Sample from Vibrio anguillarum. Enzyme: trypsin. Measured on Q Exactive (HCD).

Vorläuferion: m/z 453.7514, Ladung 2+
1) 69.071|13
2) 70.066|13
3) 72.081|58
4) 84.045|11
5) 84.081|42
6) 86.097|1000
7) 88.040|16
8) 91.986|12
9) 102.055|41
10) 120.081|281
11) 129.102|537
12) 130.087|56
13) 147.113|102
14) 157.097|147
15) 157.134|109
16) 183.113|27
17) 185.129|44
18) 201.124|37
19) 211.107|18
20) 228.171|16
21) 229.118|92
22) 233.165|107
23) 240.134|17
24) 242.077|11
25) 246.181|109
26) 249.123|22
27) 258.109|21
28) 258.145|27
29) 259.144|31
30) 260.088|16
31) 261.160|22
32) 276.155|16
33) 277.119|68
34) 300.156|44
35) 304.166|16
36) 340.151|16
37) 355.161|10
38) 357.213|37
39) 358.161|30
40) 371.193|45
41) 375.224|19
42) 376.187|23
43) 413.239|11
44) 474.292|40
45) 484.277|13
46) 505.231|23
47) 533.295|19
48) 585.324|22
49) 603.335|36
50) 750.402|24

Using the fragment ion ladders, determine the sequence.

From precursor m/z 453.7514 and charge 2+, the neutral mass comes to 905.488 Da.

We read the y series from the C-terminus, starting from water plus a proton (19.018):
y1 147.113: +128.095 = K
y2 246.181: +99.068 = V
y3 375.224: +129.043 = E
y4 474.292: +99.068 = V
y5 603.335: +129.043 = E
y6 750.402: +147.067 = F
Subtracting the last y ion from MH+: 156.09 = a gap that may be R, or G + V (this step gives no order)

b ladder, starting at 1.007 for a proton, read from the N-terminus:
b? 157.097: +156.090 = a gap that may be R, or G + V (this step gives no order)
b? 304.166: +147.069 = F

Combined: <156.090>FEVEVK. These steps give only the mass of each gap.

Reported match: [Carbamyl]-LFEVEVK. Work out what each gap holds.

Gap 156.090 -> [Carbamyl]-L (156.090)
Its calculated mass is 905.486 Da, and the precursor gives 905.488.

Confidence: 0.90
Ion assignments: immonium V (72.08) | immonium E-H2O (84.05) | immonium K-NH3 (84.08) | immonium L/I (86.10) | immonium E (102.06) | immonium F (120.08) | a1 (129.10) | y1-NH3 (130.09) | y1 (147.11) | b1 (157.10) | EV-CO internal (201.12) | EV-H2O internal (211.11) | y2-H2O (228.17) | EV internal (229.12) | y2 (246.18) | FE-CO internal (249.12) | FE internal (277.12) | b2 (304.17) | EVE-H2O internal (340.15) | y3-H2O (357.21) | EVE internal (358.16) | y3 (375.22) | FEV internal (376.19) | y4 (474.29) | FEVE internal (505.23) | y5-H2O (585.32) | y5 (603.34) | y6 (750.40)